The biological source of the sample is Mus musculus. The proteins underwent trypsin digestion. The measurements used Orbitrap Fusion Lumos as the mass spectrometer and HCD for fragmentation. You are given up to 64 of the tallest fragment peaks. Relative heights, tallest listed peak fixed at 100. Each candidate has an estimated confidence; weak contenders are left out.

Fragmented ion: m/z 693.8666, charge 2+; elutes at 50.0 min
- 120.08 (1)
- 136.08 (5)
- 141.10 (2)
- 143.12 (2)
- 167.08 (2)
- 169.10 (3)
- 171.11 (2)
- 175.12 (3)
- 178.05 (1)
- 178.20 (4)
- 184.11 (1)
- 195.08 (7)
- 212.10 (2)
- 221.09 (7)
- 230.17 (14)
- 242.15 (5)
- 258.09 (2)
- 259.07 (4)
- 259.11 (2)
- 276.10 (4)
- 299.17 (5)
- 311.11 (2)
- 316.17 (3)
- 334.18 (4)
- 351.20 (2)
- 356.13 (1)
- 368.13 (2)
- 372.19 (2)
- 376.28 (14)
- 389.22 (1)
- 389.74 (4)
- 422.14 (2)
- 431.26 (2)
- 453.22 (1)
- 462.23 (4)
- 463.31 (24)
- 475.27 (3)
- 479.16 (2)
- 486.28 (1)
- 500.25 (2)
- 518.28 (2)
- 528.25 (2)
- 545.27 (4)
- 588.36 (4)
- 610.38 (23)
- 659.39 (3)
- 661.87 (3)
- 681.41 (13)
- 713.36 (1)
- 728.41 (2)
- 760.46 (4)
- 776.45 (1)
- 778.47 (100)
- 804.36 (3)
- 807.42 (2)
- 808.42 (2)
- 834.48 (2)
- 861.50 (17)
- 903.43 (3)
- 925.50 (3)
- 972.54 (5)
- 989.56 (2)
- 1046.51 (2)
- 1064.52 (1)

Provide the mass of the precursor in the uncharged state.
Result 1385.719 Da; calc: (m/z − 1.00728) × 2.

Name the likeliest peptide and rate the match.
- YGIQM[+15.9949]PAFSK[+229.1629] (almost certain, 99%)

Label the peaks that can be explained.
376.28 [y1+], 463.31 [y2+], 610.38 [y3+], 681.41 [y4+], 778.47 [y5+], 389.74 [y5++], 925.50 [y6+], 221.09 [b2+], 334.18 [b3+], 462.23 [b4+], 760.46 [y5-H2O+], 861.50 [y6-CH4SO+], 989.56 [y7-CH4SO+], 518.28 [y7-H2O++], 316.17 [b3-H2O+], 545.27 [b5-CH4SO+], 713.36 [b7-CH4SO+], 661.87 [precursor-CH4SO++], 141.10 [int. PA-CO], 143.12 [int. GI-CO], 169.10 [int. PA], 171.11 [int. GI], 242.15 [int. IQ], 276.10 [int. QM[+15.9949]], 299.17 [int. GIQ], 120.08 [imm. F], 136.08 [imm. Y], 230.17 [intact tag]

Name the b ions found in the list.
b2, b3 and b4.

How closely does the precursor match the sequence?
Expected m/z 693.8681; deviation -2.1 ppm.